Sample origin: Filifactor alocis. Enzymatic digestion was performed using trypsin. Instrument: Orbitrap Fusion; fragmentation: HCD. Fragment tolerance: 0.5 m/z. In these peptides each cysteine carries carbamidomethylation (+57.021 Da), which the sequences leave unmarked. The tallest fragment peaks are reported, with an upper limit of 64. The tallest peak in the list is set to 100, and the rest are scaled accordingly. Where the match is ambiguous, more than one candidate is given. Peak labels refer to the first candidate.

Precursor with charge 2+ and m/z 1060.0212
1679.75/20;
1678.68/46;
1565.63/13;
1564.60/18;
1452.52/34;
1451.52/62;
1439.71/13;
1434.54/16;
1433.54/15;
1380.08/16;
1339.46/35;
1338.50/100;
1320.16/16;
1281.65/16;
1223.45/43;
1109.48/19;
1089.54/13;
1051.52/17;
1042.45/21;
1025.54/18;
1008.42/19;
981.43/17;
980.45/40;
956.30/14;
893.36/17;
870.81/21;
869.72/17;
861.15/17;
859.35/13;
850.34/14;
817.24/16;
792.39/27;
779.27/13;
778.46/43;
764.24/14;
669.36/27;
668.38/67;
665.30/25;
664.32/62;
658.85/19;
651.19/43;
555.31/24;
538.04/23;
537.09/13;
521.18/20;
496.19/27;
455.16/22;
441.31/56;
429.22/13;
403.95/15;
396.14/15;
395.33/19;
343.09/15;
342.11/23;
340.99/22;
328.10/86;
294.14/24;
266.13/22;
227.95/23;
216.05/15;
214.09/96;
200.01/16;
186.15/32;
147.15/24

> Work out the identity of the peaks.
147.15 -> y1 | 294.14 -> y2 | 395.33 -> y3 | 496.19 -> y4 | 664.32 -> y6 | 778.46 -> y7 | 893.36 -> y8 | 980.45 -> y9 | 1109.48 -> y10 | 1223.45 -> y11 | 1338.50 -> y12 | 1451.52 -> y13 | 1564.60 -> y14 | 1678.68 -> y15 | 214.09 -> b2 | 328.10 -> b3 | 441.31 -> b4 | 555.31 -> b5 | 668.38 -> b6 | 1433.54 -> y13-H2O | 1434.54 -> y13-NH3 | 186.15 -> a2 | 665.30 -> y6 isotope | 669.36 -> b6 isotope | 779.27 -> y7 isotope | 981.43 -> y9 isotope | 1339.46 -> y12 isotope | 1452.52 -> y13 isotope | 1565.63 -> y14 isotope | 1679.75 -> y15 isotope

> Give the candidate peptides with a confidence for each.
NVNINLLDNESDNPATTFK
Est. probability: 99%

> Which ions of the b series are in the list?
b2, b3, b4, b5 and b6.

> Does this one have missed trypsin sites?
Zero.